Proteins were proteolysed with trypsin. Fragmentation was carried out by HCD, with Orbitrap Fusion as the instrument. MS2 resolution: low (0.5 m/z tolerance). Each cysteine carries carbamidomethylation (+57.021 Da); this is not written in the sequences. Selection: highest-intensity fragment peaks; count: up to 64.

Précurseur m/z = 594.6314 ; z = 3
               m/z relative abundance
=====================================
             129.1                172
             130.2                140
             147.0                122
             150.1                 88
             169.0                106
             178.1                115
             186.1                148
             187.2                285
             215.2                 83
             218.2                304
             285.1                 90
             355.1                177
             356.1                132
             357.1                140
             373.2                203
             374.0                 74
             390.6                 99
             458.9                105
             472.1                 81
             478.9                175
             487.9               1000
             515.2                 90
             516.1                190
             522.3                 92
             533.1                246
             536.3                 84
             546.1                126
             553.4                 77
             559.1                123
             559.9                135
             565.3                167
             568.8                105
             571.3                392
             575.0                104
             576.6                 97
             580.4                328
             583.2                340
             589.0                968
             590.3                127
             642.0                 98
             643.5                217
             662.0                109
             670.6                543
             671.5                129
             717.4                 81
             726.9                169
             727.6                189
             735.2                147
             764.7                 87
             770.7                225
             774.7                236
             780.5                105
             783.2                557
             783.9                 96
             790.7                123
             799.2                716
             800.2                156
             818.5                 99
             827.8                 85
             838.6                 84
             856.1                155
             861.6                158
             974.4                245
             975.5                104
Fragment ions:
y1 +K: 147.0
y2 +A: 218.2
y6: 643.5
y7 +H: 780.5
y9^2+ +IH: 516.1
y11^2+ +HD: 642.0
y12^2+ +G: 670.6
y13^2+ +L: 726.9
y14^2+ +S: 770.7
y15^2+ +G: 799.2
y16^2+ +N: 856.1
y16^3+: 571.3
b2 +AN: 186.1
b15^2+: 783.2
b16^2+ +A: 818.5
y1-18: 129.1
y4-17: 373.2
y5 or b16^3+: 546.1
precursor-18^3+: 589.0
y4-17 13C: 374.0
Candidate: ANGSLGHDIHHPRGDAK (confidence 99%)
Modifications: none | Formula: C74H116N28O24 | Calculated monoisotopic mass: 1780.8717 Da | Cleavages seen: 11 of 16 | Measured neutral mass: 1780.872 Da | Specificity: one end was not made by the enzyme | Stretches of unproven order: H7-D8, I9-H10, P12-D15